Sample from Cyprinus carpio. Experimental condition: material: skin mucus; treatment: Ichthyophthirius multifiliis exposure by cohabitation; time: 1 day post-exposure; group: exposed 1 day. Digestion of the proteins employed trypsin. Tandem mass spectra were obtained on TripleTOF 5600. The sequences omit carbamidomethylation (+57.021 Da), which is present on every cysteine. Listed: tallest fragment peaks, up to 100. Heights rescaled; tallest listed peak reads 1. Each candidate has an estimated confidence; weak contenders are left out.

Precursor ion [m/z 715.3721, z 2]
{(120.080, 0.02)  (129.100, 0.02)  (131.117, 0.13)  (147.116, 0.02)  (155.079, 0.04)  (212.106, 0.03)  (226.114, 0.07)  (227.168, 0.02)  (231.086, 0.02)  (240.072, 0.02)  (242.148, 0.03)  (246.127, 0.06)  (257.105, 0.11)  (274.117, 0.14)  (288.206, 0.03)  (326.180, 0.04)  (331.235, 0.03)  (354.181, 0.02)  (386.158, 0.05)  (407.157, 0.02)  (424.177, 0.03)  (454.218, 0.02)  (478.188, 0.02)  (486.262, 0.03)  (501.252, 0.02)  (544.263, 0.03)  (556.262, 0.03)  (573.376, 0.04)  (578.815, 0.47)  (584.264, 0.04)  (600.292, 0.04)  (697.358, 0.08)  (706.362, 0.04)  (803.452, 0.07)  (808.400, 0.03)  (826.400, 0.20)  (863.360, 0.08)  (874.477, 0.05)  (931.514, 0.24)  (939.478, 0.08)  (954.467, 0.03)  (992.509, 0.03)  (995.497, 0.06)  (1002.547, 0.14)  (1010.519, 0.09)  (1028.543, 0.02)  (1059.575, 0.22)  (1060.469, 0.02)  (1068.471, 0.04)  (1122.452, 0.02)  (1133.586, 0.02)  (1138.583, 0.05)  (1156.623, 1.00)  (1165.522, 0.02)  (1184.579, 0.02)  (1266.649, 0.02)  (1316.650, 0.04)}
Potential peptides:
1. LCPGAGATEIELAK | very strong, 99%
Elemental formula: C61H104N16O21S | Theoretical neutral mass: 1428.7283 Da | Bonds covered: 8 of 13 | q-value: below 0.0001
Annotation:
m/z 246.127: a(2)
m/z 274.117: b(2)
m/z 331.235: y(3)
m/z 354.181: internal-PGAGA
m/z 556.262: b(6)
m/z 578.815: y(12)^2
m/z 706.362: parent-H2O^2
m/z 803.452: y(7)
m/z 874.477: y(8)
m/z 931.514: y(9)
m/z 1002.547: y(10)
m/z 1059.575: y(11)
m/z 1156.623: y(12)
m/z 1316.650: y(13)